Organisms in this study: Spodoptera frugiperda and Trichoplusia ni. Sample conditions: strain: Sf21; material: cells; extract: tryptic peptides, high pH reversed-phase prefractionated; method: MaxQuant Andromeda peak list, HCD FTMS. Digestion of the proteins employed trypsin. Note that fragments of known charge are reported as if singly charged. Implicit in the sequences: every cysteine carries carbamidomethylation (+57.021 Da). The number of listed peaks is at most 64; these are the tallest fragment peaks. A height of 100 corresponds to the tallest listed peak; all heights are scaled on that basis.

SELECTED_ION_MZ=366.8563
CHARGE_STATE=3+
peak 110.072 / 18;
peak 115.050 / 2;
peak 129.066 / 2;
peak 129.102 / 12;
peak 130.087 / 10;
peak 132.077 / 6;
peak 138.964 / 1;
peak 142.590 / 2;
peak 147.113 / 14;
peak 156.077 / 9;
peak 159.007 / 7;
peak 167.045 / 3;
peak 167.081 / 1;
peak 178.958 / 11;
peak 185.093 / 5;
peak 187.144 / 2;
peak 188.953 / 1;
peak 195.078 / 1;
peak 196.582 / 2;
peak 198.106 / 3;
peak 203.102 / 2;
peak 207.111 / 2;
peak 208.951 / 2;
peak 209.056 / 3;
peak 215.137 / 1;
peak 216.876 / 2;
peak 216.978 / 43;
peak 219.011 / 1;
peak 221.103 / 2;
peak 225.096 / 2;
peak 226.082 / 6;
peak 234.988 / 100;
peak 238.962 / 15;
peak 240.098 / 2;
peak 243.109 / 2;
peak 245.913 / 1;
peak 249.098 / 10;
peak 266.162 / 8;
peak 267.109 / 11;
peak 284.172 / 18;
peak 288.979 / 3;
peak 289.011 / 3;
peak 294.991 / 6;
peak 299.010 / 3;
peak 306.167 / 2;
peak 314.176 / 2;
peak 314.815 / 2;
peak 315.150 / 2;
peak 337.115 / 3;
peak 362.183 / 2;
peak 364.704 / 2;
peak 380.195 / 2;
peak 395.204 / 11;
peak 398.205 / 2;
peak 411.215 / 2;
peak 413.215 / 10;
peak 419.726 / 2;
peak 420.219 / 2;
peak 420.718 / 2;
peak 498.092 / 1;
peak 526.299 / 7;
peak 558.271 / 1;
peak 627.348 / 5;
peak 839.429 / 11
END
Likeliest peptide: NQQTTIEHK
How sure: secure
Explained intensity: 35%
Taxon: Spodoptera frugiperda
Neutral mass: 1097.547 Da
Order not shown by the fragments: N1-Q2
What each peak is: 147.113 (y1), 284.172 (y2), 142.590 (y2++), 413.215 (y3), 207.111 (y3++), 526.299 (y4), 627.348 (y5), 314.176 (y5++), 364.704 (y6++), 243.109 (b2), 129.102 (y1-H2O), 130.087 (y1-NH3), 266.162 (y2-H2O), 395.204 (y3-H2O), 198.106 (y3-H2O++), 839.429 (y7-NH3), 419.726 (y7-H2O++), 420.219 (y7-NH3++), 225.096 (b2-H2O), 226.082 (b2-NH3), 362.183 (IEH-H2O internal), 380.195 (IEH internal), 110.072 (immonium H)